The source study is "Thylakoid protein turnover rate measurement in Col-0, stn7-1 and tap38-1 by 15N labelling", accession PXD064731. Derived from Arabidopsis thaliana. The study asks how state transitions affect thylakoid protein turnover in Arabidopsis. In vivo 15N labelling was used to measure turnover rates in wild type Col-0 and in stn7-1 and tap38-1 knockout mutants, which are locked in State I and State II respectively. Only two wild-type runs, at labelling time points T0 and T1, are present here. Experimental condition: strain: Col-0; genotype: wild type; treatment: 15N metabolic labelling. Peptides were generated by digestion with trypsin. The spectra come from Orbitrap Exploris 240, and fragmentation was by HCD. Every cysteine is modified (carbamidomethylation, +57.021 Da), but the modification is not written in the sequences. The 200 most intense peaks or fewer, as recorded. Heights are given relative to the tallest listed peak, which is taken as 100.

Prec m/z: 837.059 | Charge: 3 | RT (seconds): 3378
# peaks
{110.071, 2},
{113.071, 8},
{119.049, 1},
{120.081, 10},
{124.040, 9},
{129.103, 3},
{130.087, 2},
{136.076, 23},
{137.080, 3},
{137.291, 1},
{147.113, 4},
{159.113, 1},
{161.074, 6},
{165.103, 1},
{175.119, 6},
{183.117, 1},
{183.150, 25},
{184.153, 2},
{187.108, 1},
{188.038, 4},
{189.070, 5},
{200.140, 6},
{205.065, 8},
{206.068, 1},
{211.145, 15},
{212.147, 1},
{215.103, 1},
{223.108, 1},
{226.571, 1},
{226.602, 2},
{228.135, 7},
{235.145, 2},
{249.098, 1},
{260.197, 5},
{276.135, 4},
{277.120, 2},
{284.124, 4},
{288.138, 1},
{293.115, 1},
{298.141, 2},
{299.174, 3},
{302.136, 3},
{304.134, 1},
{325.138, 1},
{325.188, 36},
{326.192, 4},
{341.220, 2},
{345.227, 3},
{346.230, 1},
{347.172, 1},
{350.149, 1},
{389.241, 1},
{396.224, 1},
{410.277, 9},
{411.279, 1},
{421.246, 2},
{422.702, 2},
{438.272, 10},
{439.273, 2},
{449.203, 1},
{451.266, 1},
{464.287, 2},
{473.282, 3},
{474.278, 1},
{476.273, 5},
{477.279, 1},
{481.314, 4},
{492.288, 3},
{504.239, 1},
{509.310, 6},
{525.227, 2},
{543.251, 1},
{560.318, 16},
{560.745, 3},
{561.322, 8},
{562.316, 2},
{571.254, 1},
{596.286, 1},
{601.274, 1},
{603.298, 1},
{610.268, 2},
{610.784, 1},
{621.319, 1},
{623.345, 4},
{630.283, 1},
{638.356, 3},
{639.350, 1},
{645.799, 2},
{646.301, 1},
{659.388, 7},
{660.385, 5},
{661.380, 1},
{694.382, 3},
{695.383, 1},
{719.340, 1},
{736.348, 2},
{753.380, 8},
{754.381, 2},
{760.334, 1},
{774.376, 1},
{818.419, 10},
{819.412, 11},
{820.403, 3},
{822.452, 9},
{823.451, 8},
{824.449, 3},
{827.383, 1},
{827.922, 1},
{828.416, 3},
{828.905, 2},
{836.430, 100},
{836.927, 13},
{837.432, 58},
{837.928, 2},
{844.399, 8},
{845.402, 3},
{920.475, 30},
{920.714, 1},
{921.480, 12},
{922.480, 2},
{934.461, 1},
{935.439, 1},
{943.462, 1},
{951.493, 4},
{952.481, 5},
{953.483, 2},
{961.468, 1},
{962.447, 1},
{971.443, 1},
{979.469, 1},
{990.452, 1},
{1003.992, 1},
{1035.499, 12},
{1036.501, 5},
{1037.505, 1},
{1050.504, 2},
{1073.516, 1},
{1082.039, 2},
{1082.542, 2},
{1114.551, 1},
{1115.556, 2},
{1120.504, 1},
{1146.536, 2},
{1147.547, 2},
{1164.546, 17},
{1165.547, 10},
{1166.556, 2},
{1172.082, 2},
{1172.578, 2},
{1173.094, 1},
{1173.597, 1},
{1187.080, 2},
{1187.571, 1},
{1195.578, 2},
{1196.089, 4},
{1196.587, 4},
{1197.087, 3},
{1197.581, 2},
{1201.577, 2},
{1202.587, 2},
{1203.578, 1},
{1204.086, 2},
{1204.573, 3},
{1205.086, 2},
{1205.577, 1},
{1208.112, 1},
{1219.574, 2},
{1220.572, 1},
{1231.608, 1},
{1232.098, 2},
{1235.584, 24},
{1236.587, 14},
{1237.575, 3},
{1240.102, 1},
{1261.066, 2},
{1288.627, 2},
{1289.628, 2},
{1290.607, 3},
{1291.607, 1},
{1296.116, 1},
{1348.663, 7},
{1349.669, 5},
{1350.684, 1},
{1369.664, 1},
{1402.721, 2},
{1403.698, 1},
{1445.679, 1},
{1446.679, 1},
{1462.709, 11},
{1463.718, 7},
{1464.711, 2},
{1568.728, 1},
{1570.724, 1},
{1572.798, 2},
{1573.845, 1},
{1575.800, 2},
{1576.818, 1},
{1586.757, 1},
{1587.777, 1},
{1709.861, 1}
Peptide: [Gln->pyro-Glu]-QHTGGEATHFAVAFEVPGWNNEK (90%)
PTMs: cyclisation to pyroglutamate on the N-terminus | Elemental formula: C113H157N31O35 | Intensity explained: 6% | Neutral mass: 2508.155 Da | Residues the ladder does not order: Q1-H2, G4-F10, V12-A13, P17-W19, N20-E22
Annotated peaks: 110.07 is Imm-H, 120.08 is Imm-F, 129.10 is y1-H2O, 130.09 is y1-NH3, 147.11 is y1, 249.10 is b2, 350.15 is b3, 422.70 is y7++, 504.24 is y4, 525.23 is b10++, 560.75 is b11++, 601.27 is b12-H2O++, 645.80 is b13++, 646.30 is b13++ iso1, 719.34 is b14++, 844.40 is y7, 845.40 is y7 iso1, 943.46 is y8, 1201.58 is y10-H2O, 1202.59 is y10-H2O iso1, 1219.57 is y10, 1220.57 is y10 iso1
Probable co-eluting peptide: GM[Oxidation]VDSVFQAPMGTGTHHAVLSSYEYVSQGLR/4 at m/z 835.90, with 175.12 is y1, 205.07 is b2, 304.13 is b3, 345.23 is y3, 473.28 is y4, 560.32 is y5, 659.39 is y6, 822.45 is y7, 951.49 is y8, 1114.55 is y9, 1288.63 is y11